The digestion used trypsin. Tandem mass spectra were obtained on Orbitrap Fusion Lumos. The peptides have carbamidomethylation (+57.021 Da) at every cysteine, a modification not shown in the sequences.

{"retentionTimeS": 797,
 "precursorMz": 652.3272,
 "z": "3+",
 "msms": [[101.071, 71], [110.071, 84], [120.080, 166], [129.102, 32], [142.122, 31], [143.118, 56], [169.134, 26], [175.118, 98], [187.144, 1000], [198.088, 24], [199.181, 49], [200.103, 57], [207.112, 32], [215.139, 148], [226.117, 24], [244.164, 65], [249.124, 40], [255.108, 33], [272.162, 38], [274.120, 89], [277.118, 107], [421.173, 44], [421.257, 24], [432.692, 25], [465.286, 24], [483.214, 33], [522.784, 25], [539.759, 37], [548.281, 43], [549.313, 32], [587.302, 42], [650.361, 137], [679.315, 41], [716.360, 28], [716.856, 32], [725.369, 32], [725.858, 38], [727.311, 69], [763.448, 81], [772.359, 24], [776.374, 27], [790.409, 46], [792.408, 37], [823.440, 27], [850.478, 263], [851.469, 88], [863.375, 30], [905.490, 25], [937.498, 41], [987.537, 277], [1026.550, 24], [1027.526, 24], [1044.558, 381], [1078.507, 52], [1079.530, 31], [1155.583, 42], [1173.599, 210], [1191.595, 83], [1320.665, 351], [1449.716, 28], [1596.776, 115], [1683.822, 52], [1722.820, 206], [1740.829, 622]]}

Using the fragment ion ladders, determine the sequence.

The precursor ion at m/z 652.3272 carries charge 3+, so its neutral mass is 1953.960 Da.

y series read C-terminus first; origin at water plus a proton (19.018):
y1 175.118: +156.100 = R
y3 421.257: +246.139 = a gap (could be F + V, in either order)
y4 549.313: +128.056 = Q
y5 650.361: +101.048 = T
y6 763.448: +113.087 = L/I
y7 850.478: +87.030 = S
y8 987.537: +137.059 = H
y9 1044.558: +57.021 = G
y10 1173.599: +129.041 = E
y11 1320.665: +147.066 = F
y12 1449.716: +129.051 = E
y13 1596.776: +147.060 = F
y14 1683.822: +87.046 = S
y15 1740.829: +57.007 = G
Remainder from the last y ion to MH+: 214.14 = a gap (could be L/I + T, in either order)

We read the b series from the N-terminus, starting from a proton (1.007):
b2 215.139: +214.132 = a gap (could be L/I + T, in either order)
b3 272.162: +57.023 = G

Partial sequence: (214.132 Da)GSFEFEGHSLTQ(246.139 Da)R. Mass does not tell L from I, so L stands for either.

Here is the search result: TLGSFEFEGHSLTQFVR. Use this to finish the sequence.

214.132: TL, 214.132 by calculation
246.139: FV, 246.137 by calculation
The peptide's calculated mass is 1953.958 Da.

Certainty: firm, 99%
Peak annotations:
- 187.144: a2
- 1740.829: y15
- 1044.558: y9
- 1320.665: y11
- 987.537: y8
- 850.478: y7
- 1173.599: y10
- 1722.820: y15-H2O
- 120.080: Imm-F
- 215.139: b2
- 650.361: y5
- 1596.776: y13
- 277.118: int(FE)
- 175.118: y1
- 110.071: Imm-H
- 763.448: y6
- 101.071: Imm-Q
- 244.164: a3
- 1683.822: y14
- 421.173: int(GSFE)
- 587.302: y10++
- 1155.583: y10-H2O
- 249.124: int(FE-CO)
- 272.162: b3
- 716.856: y12-NH3++
- 549.313: y4
- 725.369: y12++
- 1449.716: y12
- 716.360: y12-H2O++
- 522.784: y9++
- 421.257: y3
- 1026.550: y9-H2O
- 1027.526: y9-NH3